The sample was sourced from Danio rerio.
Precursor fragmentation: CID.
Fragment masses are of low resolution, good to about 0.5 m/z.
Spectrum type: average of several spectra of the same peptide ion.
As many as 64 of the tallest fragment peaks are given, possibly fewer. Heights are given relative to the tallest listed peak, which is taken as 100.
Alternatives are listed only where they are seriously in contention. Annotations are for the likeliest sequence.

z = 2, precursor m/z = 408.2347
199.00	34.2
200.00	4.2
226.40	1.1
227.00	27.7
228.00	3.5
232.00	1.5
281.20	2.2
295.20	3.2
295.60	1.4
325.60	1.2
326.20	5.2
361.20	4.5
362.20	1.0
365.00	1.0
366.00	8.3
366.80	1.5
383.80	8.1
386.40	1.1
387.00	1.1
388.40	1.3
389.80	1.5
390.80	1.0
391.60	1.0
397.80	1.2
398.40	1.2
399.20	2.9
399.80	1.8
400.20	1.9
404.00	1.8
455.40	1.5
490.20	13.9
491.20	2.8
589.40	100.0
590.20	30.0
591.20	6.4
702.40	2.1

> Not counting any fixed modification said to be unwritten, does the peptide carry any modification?
No, none.

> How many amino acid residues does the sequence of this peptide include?
A total of 7 residues.

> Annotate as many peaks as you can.
y_3 at 361.20 | y_4 at 490.20 | y_5 at 589.40 | y_5++ at 295.20 | y_6 at 702.40 | b_2 at 227.00 | b_3 at 326.20 | a_2 at 199.00 | precursor-H2O++ at 399.20 | y_3 13C at 362.20 | y_4 13C at 491.20

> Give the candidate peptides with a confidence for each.
IIVEEGR
Confidence: secure

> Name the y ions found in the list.
y3, y4, y5 and y6.

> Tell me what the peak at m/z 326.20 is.
The annotation at m/z 326.20 is b_3, which stands for the first 3 residues (IIV), charge 1+.

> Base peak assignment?
m/z 589.40 is identified as y_5, representing the last 5 residues (VEEGR), charge 1+.

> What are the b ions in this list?
b2 and b3.